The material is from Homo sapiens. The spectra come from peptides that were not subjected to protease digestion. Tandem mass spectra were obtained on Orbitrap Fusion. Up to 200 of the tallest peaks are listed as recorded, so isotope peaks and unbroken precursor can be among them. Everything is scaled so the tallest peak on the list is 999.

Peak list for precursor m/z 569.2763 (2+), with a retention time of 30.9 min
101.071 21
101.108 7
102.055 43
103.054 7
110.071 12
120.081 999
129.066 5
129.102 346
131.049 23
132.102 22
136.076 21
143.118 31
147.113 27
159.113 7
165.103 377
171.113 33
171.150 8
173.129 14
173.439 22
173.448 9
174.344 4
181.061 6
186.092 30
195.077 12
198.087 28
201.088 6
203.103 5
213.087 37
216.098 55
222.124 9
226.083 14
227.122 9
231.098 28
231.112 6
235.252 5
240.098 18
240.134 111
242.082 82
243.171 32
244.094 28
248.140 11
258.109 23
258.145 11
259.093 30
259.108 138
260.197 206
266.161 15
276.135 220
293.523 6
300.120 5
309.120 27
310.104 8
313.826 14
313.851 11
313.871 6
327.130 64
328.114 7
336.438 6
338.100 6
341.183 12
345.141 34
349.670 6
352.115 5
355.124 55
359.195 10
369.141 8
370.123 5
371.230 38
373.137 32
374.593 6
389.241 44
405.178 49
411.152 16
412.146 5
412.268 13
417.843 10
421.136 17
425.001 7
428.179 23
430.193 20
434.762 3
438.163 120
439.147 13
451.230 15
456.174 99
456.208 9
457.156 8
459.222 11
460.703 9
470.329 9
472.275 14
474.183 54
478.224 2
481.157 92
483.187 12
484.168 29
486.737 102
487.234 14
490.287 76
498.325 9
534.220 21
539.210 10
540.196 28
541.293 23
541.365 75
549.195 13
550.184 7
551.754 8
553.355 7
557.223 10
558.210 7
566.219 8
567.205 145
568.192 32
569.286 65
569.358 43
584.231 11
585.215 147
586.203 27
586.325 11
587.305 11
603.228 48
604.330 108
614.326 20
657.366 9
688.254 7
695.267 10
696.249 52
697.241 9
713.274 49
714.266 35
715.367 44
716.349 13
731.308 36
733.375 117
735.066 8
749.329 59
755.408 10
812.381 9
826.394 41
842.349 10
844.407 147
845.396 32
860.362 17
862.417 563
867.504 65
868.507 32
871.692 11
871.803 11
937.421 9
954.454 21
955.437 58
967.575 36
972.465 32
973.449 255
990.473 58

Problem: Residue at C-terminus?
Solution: Leucine or isoleucine, i.e. L/I.

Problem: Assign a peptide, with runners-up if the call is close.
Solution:
1. FQEENTEKL | confident

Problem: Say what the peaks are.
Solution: immonium Q 101.071, immonium K 101.108, immonium E 102.055, immonium F 120.081, y(1) 132.102, int(NT-18) 198.087, int(TE-28) 203.103, int(TE-18) 213.087, int(NT) 216.098, int(EN-18) 226.083, int(TE) 231.098, int(QE-18) 240.098, int(EK-18) 240.134, y(2)-17 243.171, int(EN) 244.094, a(2) 248.140, int(QE) 258.109, int(EK) 258.145, int(EE) 259.093, b(2)-17 259.108, y(2) 260.197, b(2) 276.135, int(ENT-18) 327.130, int(TEK-18) 341.183, int(ENT) 345.141, int(EEN-18) 355.124, int(TEK) 359.195, y(3)-18 371.230, int(EEN) 373.137, y(3) 389.241, b(3) 405.178, y(4)-18 472.275, int(EENT) 474.183, y(8)-18(2+) 486.737, y(8)-18(2+) iso1 487.234, y(4) 490.287, b(4) 534.220, y(5)-18 586.325, y(5)-17 587.305, y(5) 604.330, y(6)-18 715.367, y(6)-17 716.349, b(6)-18 731.308, y(6) 733.375, y(7)-18 844.407, y(7)-17 845.396, y(7) 862.417, y(8)-18 972.465, y(8)-17 973.449, y(8) 990.473